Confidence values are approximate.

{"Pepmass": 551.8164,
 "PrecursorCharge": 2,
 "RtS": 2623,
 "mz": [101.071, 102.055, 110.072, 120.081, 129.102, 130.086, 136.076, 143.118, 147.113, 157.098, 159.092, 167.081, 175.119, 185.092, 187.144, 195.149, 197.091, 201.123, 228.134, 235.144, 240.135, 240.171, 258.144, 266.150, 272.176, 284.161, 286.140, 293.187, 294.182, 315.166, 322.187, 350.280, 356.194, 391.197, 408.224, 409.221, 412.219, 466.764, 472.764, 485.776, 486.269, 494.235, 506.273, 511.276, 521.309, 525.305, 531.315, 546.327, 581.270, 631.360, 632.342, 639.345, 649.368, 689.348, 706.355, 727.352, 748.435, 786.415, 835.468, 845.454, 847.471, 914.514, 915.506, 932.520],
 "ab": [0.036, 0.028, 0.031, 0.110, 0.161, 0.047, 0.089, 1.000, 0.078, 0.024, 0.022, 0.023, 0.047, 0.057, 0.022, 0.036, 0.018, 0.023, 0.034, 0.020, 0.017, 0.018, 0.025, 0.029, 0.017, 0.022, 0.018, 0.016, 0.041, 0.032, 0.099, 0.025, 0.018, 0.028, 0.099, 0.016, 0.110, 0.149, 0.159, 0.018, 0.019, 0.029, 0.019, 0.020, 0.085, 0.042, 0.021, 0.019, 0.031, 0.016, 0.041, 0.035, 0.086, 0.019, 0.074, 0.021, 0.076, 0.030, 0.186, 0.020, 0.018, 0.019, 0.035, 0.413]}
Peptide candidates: {"(+57.02)-IPSVQINFK": "90%"}
Cleavages seen: 8 of 8
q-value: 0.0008
From protein: Apolipoprotein B-100 (APOB, P04114)
Taxon: Homo sapiens
Order not fixed by the main ion series: none
Marked peaks:
m/z 101.071: Imm-Q
m/z 120.081: Imm-F
m/z 129.102: y1-H2O+
m/z 130.086: y1-NH3+
m/z 143.118: a1+
m/z 147.113: y1+
m/z 157.098: int(PS-CO)
m/z 167.081: int(PS-H2O)
m/z 185.092: int(PS)
m/z 228.134: int(VQ)
m/z 240.171: a2+
m/z 266.150: int(PSV-H2O)
m/z 284.161: int(PSV)
m/z 294.182: y2+
m/z 315.166: int(SVQ)
m/z 356.194: int(QIN)
m/z 391.197: y3-NH3+
m/z 408.224: y3+
m/z 412.219: int(PSVQ)
m/z 466.764: y8++
m/z 521.309: y4+
m/z 525.305: int(PSVQI)
m/z 632.342: y5-NH3+
m/z 639.345: int(PSVQIN)
m/z 649.368: y5+
m/z 748.435: y6+
m/z 835.468: y7+
m/z 914.514: y8-H2O+
m/z 932.520: y8+

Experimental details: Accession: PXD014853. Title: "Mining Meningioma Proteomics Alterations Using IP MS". The sample material stems from Homo sapiens. Interaction partners of Annexin A2 (ANXA2) were sought in meningioma brain tumor tissue by immunoprecipitation with an ANXA2-specific antibody followed by LC-MS/MS. This belongs to a larger proteomics study of meningioma grades versus non-tumor controls. Experimental condition: material: brain tumor tissue lysate; treatment: immunoprecipitation with anti-ANXA2 antibody; extract: ANXA2 immunoprecipitate, SDS-PAGE separated. Cleavage enzyme: trypsin. The mass spectrometer used was Q Exactive, with HCD as the fragmentation method.